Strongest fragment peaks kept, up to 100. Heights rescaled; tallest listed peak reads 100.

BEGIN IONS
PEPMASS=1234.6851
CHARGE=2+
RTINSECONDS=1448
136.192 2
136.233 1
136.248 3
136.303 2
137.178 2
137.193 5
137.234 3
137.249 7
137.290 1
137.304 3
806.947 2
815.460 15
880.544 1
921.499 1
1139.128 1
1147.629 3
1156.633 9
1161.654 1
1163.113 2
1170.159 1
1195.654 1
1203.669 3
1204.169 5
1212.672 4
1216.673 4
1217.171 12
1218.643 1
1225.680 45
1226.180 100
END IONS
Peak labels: 880.544 is y7, 815.460 is y13^2, 921.499 is y15^2 +PD, 1170.159 is y20^2, 1147.629 is b20^2, 806.947 is y13-NH3^2, 1161.654 is y20-NH3^2, 1225.680 is precursor-H2O^2, 1226.180 is precursor-NH3^2
Potential peptides: {"EITIGIPDRHGRNEILQIHTR": 0.90}
Modified residues: none | Molecular formula: C106H178N36O32 | Calculated monoisotopic mass: 2467.3408 Da | Mass error: +6.0 ppm | Explained intensity: 71% | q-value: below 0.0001 | Protein: CDC48 cell division cycle protein family member (MMP0176, Q6M0U2) | Protein positions: 339-359 | Observed mass: 2467.356 Da | Stretches of unproven order: I2-I6, P7-D8, R9-E14, I15-T20

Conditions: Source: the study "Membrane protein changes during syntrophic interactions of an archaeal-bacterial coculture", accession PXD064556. Species listed for the study: Nitratidesulfovibrio vulgaris str. Hildenborough and Methanococcus maripaludis S2. Sample conditions: material: whole cells; medium: CCMA medium, anaerobic, 37 °C; time: stationary phase. The proteins had been digested by trypsin. These are HCD spectra acquired on Orbitrap Exploris 480.